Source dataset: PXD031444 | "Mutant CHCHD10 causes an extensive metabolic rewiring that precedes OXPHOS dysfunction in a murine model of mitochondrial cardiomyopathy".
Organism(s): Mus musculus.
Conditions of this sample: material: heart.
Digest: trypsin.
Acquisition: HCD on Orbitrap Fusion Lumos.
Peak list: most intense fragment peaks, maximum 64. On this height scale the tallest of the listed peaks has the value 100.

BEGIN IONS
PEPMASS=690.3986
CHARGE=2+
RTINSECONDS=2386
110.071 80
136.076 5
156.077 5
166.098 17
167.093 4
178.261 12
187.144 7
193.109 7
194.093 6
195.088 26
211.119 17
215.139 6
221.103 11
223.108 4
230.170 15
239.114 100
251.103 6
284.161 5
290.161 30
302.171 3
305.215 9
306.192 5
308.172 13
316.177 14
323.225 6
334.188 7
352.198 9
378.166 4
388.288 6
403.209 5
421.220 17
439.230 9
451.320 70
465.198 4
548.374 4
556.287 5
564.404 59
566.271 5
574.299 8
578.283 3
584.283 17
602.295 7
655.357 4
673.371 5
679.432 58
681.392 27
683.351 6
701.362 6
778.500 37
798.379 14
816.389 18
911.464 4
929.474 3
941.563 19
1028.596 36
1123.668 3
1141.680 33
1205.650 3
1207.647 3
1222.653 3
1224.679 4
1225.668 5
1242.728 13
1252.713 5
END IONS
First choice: HTLSYVDIK(tmtpro)
P(correct): 0.99
Formula: C57[13C]7H103N13[15N]2O18
Calculated mass: 1378.7781 Da
Share of listed intensity explained: 78%
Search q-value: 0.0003
Protein match: Succinate dehydrogenase [ubiquinone] flavoprotein subunit, mitochondrial (Sdha, Q8K2B3)
Precursor neutral mass: 1378.783 Da
Order not fixed by the main ion series: none
Peak identities:
| m/z | ion |
|---|---|
| 110.071 | imm. H |
| 136.076 | imm. Y |
| 187.144 | TL-CO internal |
| 211.119 | a2 |
| 215.139 | TL internal |
| 221.103 | b2-H2O |
| 223.108 | SY-CO internal |
| 239.114 | b2 |
| 251.103 | SY internal |
| 284.161 | TLS-H2O internal |
| 302.171 | TLS internal |
| 305.215 | intact tag |
| 334.188 | b3-H2O |
| 352.198 | b3 |
| 378.166 | YVD internal |
| 421.220 | b4-H2O |
| 439.230 | b4 |
| 451.320 | y1 |
| 465.198 | SYVD internal |
| 564.404 | y2 |
| 574.299 | a5 |
| 584.283 | b5-H2O |
| 602.295 | b5 |
| 673.371 | a6 |
| 679.432 | y3 |
| 681.392 | p-H2O++ |
| 683.351 | b6-H2O |
| 701.362 | b6 |
| 778.500 | y4 |
| 798.379 | b7-H2O |
| 816.389 | b7 |
| 911.464 | b8-H2O |
| 929.474 | b8 |
| 941.563 | y5 |
| 1028.596 | y6 |
| 1123.668 | y7-H2O |
| 1141.680 | y7 |
| 1242.728 | y8 |